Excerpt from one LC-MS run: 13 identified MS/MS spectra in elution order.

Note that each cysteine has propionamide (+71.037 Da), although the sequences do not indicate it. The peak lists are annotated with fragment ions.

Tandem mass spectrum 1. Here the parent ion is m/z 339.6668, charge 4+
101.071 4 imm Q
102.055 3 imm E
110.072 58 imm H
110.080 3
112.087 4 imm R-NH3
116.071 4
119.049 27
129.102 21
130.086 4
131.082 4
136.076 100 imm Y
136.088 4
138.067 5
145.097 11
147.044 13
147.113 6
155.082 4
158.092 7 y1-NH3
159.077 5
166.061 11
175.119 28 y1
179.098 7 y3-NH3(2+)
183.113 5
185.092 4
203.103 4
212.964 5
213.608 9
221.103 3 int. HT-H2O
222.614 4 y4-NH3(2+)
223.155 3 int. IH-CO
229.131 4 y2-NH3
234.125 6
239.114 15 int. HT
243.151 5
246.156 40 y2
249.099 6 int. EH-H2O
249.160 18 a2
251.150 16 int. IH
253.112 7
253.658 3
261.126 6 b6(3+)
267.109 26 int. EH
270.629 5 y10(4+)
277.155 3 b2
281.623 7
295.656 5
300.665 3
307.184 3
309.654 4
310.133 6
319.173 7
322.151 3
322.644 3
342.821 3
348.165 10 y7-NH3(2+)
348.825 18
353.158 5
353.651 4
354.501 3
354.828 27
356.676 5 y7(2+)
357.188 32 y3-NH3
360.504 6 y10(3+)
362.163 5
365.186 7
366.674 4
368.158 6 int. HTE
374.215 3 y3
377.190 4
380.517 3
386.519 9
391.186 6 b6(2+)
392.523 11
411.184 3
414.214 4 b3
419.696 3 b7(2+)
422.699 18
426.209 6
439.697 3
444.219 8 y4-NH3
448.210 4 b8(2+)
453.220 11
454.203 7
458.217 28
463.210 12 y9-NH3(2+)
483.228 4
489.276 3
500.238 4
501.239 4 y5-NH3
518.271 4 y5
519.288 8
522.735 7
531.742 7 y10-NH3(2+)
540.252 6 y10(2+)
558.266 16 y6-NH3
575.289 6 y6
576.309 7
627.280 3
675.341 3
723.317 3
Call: YIHTEHGGSQAR 0.99
From protein: Protein transport protein Sec23B (SEC23B, Q3SZN2)
Protein positions: 707-718

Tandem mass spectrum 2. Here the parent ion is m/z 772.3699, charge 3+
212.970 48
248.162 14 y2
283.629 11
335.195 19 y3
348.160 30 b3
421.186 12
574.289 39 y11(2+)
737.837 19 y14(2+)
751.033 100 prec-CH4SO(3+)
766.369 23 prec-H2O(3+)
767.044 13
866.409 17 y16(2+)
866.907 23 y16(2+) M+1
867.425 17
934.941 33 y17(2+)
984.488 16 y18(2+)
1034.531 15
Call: TM(ox)VVHEKPDDLGRGGNEESTK 0.90

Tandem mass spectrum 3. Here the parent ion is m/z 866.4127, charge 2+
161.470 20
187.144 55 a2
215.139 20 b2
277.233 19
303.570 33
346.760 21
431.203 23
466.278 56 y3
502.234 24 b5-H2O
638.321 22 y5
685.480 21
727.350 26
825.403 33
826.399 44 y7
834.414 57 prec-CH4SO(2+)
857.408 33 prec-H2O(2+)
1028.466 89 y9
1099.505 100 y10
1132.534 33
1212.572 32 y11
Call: TLGTM(ox)IASDTSGDYRK 0.90
From protein: Annexin A7 (ANXA7, P20072)
Protein positions: 440-455

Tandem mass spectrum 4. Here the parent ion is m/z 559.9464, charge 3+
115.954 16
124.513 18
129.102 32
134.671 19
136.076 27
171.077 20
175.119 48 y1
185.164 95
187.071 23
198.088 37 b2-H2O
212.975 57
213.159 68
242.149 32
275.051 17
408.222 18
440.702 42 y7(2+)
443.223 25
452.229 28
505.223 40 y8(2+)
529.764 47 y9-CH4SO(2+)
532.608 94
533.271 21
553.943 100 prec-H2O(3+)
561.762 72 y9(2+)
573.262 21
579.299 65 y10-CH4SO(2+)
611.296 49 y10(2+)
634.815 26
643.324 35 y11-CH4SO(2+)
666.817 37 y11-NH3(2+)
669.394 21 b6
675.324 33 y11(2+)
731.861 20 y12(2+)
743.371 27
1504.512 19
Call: QSLQVIESAM(ox)ERDR 0.99
From protein: ATP-dependent Clp protease proteolytic subunit, mitochondrial (CLPP, Q2KHU4)
Protein positions: 211-224

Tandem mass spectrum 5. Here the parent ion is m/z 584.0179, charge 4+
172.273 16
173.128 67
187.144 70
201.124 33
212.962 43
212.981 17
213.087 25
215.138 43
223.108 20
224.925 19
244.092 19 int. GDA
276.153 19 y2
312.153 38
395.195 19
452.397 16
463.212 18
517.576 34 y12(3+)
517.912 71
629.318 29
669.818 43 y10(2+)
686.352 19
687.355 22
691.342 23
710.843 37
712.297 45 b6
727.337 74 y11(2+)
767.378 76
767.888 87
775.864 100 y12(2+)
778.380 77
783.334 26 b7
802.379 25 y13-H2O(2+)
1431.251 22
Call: KYTM(ox)GDAPDYDRSQWLNEK 0.90

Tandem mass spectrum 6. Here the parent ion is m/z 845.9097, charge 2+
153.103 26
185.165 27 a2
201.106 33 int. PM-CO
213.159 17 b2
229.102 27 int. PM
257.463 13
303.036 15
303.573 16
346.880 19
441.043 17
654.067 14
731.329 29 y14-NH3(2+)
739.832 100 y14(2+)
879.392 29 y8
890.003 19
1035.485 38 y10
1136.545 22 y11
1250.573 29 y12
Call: VLPMNTGVEAGETACK 0.90

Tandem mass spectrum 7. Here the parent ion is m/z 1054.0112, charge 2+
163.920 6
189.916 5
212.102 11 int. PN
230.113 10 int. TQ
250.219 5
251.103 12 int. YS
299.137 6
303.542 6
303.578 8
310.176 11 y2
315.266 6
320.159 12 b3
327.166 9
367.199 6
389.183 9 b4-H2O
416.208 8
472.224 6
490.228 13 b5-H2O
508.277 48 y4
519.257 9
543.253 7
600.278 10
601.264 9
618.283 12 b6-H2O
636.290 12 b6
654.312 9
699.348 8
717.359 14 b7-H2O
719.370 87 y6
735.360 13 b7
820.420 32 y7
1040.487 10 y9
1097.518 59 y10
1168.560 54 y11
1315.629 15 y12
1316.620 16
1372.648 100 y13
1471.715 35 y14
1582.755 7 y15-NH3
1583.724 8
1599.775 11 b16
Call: GVYSTQVGFAGGYTPNPTYK 0.99
From protein: Mitochondrial peptide methionine sulfoxide reductase (MSRA, P54149)
Protein positions: 85-104

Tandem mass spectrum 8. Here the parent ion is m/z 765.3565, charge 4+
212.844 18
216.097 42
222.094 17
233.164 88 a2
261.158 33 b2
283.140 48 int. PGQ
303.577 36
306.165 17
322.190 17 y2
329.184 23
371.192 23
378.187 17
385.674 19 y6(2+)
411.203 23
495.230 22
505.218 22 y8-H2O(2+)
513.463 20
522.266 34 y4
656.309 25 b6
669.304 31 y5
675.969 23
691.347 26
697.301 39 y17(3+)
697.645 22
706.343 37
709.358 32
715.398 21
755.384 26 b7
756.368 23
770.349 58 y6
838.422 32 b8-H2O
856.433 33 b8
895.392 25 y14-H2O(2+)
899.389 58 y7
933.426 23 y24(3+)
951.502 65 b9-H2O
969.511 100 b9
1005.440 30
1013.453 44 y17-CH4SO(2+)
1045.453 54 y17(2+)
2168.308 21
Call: FLSNGHVTIPGQQDKDM(ox)FQETM(ox)EAFR 0.90
From protein: Myosin-9 (MYH9, F1MQ37)
Protein positions: 302-327

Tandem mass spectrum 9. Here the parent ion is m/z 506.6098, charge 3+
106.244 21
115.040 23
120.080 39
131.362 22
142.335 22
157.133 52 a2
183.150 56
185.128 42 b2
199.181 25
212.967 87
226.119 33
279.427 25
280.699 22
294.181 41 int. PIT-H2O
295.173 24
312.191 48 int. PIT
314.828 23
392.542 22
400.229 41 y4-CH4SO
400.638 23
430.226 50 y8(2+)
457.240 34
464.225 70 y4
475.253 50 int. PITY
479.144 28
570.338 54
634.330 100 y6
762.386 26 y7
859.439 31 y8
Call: LAPITYPQGLAM(ox)AR 0.90
From protein: small monomeric GTPase (RAC3, A5PK69)
Protein positions: 134-147

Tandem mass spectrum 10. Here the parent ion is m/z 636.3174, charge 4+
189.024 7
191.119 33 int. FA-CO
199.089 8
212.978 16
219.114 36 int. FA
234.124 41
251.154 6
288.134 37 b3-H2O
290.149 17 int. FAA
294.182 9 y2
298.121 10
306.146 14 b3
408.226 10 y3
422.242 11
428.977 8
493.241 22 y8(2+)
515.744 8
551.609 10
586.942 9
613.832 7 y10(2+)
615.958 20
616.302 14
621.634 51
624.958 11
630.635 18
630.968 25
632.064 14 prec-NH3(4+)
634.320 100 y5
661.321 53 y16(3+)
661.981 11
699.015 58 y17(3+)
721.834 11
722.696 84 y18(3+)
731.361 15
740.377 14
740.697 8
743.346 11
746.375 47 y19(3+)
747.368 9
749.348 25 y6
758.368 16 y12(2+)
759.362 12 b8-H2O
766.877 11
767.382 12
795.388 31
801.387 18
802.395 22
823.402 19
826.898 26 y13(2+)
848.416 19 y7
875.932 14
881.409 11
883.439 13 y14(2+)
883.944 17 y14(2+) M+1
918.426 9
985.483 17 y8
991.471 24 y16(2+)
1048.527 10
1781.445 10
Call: GTFAALSELHCDKLHVDPENFK 0.99
From protein: Hemoglobin subunit beta (HBB, P02070)
Protein positions: 82-103

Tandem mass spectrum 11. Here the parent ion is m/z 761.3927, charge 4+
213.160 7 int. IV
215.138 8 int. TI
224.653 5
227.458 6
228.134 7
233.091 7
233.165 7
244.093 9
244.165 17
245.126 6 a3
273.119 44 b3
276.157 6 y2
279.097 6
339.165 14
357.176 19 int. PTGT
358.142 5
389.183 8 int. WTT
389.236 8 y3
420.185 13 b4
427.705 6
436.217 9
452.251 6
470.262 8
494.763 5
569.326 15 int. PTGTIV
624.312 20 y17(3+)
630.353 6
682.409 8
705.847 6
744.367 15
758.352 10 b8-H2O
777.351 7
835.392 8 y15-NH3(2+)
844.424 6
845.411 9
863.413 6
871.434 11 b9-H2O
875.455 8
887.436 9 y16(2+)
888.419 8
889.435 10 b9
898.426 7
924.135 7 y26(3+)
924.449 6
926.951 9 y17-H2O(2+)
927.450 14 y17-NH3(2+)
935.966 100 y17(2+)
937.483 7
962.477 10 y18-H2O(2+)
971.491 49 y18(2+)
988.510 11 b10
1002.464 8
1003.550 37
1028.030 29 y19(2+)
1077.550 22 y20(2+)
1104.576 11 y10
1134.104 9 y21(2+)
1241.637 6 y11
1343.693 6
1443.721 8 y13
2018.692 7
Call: NSAFPTGTIVLAPSGWTTHSISNGEKLEK 0.90
From protein: Prostaglandin reductase 1 (PTGR1, Q3SZJ4)
Protein positions: 76-104

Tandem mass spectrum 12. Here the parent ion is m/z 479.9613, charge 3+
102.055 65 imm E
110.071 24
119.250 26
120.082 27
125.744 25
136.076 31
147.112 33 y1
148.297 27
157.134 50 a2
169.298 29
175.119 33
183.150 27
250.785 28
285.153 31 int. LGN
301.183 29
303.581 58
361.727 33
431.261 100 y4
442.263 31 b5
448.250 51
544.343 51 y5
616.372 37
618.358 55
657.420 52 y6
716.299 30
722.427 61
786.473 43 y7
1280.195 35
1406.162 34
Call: LASGIPIELLGNIK 0.90
From protein: 25/26-hydroxycholesterol 7alpha-hydroxylase (CYP7B1, E1BAX6)
Protein positions: 230-243

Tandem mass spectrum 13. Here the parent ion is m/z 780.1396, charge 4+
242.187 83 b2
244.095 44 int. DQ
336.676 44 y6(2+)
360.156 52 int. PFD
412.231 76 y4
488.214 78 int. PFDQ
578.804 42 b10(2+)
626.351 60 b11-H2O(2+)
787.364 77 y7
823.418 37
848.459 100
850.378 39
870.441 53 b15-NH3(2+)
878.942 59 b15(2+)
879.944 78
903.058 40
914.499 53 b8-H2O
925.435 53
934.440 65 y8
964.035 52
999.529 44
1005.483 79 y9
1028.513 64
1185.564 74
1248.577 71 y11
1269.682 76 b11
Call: IKVDEFVTHSLPFDQINEAFDLM(ox)HAGK 0.90
From protein: Alcohol dehydrogenase class-3 (ADH5, Q3ZC42)
Protein positions: 340-366

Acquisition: The sample was sourced from Bos taurus. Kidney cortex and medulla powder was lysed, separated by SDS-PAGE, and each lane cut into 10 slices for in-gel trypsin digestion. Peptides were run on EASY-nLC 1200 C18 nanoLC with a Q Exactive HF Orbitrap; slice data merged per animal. Proteins were digested with trypsin. The mass spectrometer was Q Exactive HF.